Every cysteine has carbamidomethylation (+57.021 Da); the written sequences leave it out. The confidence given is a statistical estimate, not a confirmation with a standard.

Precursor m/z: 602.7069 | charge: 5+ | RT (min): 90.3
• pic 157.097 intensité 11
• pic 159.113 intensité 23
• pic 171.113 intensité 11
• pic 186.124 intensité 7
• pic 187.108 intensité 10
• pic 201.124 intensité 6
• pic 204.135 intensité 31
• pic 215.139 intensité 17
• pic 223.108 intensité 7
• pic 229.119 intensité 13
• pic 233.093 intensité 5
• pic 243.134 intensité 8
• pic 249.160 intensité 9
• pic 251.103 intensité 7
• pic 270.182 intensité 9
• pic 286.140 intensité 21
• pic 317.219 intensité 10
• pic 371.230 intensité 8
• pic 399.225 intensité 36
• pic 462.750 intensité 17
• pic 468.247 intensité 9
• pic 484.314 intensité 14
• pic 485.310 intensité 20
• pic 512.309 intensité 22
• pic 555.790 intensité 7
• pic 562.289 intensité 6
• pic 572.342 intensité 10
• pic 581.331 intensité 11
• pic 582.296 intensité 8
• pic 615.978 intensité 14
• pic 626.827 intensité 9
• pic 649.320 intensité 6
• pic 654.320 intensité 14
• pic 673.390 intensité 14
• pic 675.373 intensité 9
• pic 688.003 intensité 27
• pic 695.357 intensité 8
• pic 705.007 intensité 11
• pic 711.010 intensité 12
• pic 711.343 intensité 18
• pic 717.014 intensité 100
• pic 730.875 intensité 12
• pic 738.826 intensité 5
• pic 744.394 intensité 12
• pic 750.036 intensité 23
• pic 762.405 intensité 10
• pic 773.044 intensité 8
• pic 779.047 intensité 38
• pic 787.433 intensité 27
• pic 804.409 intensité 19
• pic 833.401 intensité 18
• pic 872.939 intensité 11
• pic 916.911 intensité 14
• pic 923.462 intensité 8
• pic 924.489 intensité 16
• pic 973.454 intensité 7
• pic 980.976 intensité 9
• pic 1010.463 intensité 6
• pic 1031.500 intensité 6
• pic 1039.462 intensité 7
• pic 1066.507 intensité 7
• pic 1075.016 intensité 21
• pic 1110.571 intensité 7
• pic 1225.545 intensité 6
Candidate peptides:
* LGVEIYSVSTDTHFAHAAWHNTSPAIGK 90%
Modifications: none; Formula: C136H201N37O41; Calculated mass: 3008.4781 Da; Mass error: +6.7 ppm; Explained intensity: 85%; Bonds covered: 23 of 27; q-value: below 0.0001
Explained peaks: 717.014 is y20+++; 779.047 is y22+++; 399.225 is b4; 204.135 is y2; 787.433 is y8; 688.003 is y19+++; 750.036 is y21+++; 159.113 is y3++; 512.309 is b5; 286.140 is int GVE; 1075.016 is y20++; 485.310 is y5; 804.409 is y15++; 833.401 is y23+++; 462.750 is y9++; 215.139 is int EI-CO; 924.489 is y9; 654.320 is y18+++; 673.390 is y7; 484.314 is a5; 615.978 is y17+++; 229.119 is int VE; 744.394 is b7-H2O; 730.875 is y14++; 157.097 is int GV; 872.939 is y16++; 171.113 is b2; 187.108 is y2-NH3; 317.219 is y3; 572.342 is y6; 762.405 is b7; 270.182 is b3; 675.373 is b6; 980.976 is y18++; 626.827 is y12++; 371.230 is y4-NH3; 243.134 is int EI; 923.462 is y17++; 695.357 is y13++; 582.296 is y16+++; 251.103 is int YS; 223.108 is int YS-CO; 1110.571 is y10; 186.124 is y2-H2O; 555.790 is y10++; 1066.507 is y20-NH3++; 1031.500 is y19++; 201.124 is int VE-CO; 233.093 is int YS-H2O

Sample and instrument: The sample: organism: Homo sapiens; method: Orbitrap Fusion Lumos, trypsin digest, EThcD. The protein sample was treated with trypsin for digestion. The method of fragmentation was HCD.